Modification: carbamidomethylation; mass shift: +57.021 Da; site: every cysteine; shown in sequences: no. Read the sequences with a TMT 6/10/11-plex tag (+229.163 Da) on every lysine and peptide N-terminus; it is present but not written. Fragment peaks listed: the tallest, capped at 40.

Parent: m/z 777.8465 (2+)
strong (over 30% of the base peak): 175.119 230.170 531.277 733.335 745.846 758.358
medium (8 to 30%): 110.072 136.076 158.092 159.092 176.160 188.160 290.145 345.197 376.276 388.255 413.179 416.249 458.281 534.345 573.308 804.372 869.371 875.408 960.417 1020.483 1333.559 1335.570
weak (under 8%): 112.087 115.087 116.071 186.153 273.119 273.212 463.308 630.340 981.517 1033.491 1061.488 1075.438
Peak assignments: y1 = 175.119, y2 = 290.145, b1 = 416.249, b2 = 531.277, b4 = 733.335, b5 = 804.372, b6 = 875.408, b7 = 1061.488, y1-NH3 = 158.092, y2-NH3 = 273.119, y7-CH4SO = 758.358, y9-CH4SO = 960.417, y10-CH4SO = 1075.438, a1 = 388.255, a7 = 1033.491, prec-CH4SO 2+ = 745.846, imm(R-NH3) = 112.087, imm(W) = 159.092, whole tag = 230.170
Proposed peptide: WDSDAAWGM[Oxidation]DR, confident
PTMs: oxidation on M9
Molecular formula: C64[13C]4H96N17[15N]O22S
Precursor error: +0.8 ppm
Intensity explained: 68%
Backbone bonds with an ion: 8 of 10
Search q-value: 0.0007
From protein: ADP-ribosylation factor GTPase-activating protein 2 (Arfgap2, Q99K28)
Organism: Mus musculus
Observed mass: 1553.678 Da
Stretches of unproven order: S3-D4, G8-M9

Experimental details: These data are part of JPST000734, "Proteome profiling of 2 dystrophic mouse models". Sample organism: Mus musculus. Sample conditions: strain: C57BL/6 background; material: tibialis anterior muscle; health: mixed: healthy and Duchenne muscular dystrophy models; multiplexed genotypes: wild type, mdx, mdx52 (3 mice each); fraction: IEF fraction 07. The sample was digested using trypsin. The spectra come from Q Exactive, and fragmentation was by HCD.